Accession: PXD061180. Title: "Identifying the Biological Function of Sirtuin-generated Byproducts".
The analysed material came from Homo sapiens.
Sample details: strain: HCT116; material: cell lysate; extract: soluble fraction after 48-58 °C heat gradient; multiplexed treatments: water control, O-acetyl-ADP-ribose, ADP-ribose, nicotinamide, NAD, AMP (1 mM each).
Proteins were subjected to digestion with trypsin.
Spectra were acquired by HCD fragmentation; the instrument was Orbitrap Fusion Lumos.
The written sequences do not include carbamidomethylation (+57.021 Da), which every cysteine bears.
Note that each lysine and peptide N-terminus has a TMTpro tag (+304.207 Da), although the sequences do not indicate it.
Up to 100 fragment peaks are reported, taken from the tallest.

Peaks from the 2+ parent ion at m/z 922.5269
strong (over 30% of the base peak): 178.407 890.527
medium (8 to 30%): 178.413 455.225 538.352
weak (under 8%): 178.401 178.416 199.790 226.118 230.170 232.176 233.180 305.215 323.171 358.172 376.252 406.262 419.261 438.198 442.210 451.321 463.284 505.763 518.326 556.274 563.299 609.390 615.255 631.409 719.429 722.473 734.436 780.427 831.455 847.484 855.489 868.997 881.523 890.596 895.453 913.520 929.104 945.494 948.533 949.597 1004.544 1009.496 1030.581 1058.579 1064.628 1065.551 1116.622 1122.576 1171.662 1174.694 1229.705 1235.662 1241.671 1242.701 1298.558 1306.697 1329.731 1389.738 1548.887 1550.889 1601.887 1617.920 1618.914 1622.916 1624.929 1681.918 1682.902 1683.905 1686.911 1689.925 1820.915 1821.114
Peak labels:
  451.321 y1 +K
  538.352 y2 +S
  609.390 y3 +A
  722.473 y4 +L
  949.597 y6 +NI
  1064.628 y7 +D
  406.262 b1 +T
  463.284 b2 +G
  780.427 b5 +GM[+15.9949]L
  895.453 b6 +D
  1009.496 b7 +N
  1122.576 b8 +I
  1235.662 b9 +L
  1306.697 b10 +A
  831.455 b6-CH4SO
  945.494 b7-CH4SO
  1058.579 b8-CH4SO
  1171.662 b9-CH4SO
  1242.701 b10-CH4SO
  1329.731 b11-CH4SO
  890.527 p-CH4SO++
  913.520 p-H2O++
  305.215 intact tag
Peptide: TGGM[+15.9949]LDNILASK
Match probability: 0.99
Modifications: oxidation on M4
Chemical formula: C67[13C]14H140N16[15N]4O25S
Bonds covered: 9 of 11
Taxon: Homo sapiens
Observed mass: 1843.039 Da
Termini: one end was not made by the enzyme
Stretches of unproven order: G3-L5